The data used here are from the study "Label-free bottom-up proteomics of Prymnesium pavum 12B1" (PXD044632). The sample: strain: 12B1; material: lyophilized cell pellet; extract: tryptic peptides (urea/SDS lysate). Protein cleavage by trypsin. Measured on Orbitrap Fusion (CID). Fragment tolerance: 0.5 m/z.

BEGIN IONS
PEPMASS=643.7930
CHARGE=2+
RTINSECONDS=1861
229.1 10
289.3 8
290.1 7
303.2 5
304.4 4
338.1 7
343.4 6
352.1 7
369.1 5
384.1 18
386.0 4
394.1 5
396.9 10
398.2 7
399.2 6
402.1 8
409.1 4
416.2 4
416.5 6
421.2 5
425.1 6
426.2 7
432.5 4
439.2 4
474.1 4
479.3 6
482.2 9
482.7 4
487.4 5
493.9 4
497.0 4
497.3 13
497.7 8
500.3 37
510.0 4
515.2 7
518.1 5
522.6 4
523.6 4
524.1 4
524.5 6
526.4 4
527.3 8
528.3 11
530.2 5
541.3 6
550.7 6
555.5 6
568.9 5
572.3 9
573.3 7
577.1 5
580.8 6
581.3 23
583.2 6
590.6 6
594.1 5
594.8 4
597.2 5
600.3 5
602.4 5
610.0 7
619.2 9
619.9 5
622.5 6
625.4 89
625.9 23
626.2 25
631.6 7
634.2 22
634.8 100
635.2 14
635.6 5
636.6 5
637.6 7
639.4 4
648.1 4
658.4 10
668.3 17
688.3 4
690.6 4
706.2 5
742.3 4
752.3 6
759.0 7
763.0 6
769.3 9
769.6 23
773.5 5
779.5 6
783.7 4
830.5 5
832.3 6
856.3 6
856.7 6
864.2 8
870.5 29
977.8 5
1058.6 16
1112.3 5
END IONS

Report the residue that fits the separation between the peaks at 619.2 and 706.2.
The gap is 87.0, which matches serine (S), residue mass 87.0.

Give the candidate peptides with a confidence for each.
LDSTTTSGDAYR (99%)

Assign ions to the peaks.
229.1 [b2], 338.1 [y2], 409.1 [y3], 500.3 [b5-H2O], 524.1 [y4], 581.3 [y5], 619.2 [b6], 634.8 [prec-H2O++], 668.3 [y6], 688.3 [b7-H2O], 706.2 [b7], 769.6 [y7], 870.5 [y8], 1058.6 [y10]

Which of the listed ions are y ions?
y2, y3, y4, y5, y6, y7, y8 and y10.

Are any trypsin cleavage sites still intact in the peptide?
No missed cleavages.